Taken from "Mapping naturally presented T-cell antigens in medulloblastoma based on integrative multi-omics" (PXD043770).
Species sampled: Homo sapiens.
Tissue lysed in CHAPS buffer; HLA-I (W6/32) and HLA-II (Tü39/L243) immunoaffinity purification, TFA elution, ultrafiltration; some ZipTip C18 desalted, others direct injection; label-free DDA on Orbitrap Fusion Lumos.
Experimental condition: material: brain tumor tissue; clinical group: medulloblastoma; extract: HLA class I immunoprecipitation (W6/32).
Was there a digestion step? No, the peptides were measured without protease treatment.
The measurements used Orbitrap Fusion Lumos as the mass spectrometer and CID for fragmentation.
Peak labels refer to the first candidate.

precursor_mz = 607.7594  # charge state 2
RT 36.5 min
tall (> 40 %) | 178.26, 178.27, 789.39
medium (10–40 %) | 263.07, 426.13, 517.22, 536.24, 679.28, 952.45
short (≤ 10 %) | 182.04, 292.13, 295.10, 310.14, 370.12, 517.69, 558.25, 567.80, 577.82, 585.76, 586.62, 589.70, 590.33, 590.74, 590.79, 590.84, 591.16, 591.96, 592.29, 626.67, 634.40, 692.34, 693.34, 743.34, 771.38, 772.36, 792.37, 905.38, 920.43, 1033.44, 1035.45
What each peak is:
310.14: y2
536.24: y4
692.34: y5
789.39: y6
952.45: y7
263.07: b2
426.13: b3
679.28: b5
905.38: b7
1033.44: b8
517.22: b8++
292.13: y2-H2O
771.38: y6-H2O
772.36: y6-NH3
Likeliest peptide: DM(+15.99)YPRPEQY
Reliability: 99%
Alternatives: nothing close
Modified residues: oxidation on M2
Molecular formula: C53H75N13O18S
Monoisotopic mass: 1213.5074 Da
Error: -2.6 ppm
Explained intensity: 47%
Source protein: Zinc finger protein ZIC 1 (ZIC1, Q15915)
Protein positions: 170-178
Protein's organism: Homo sapiens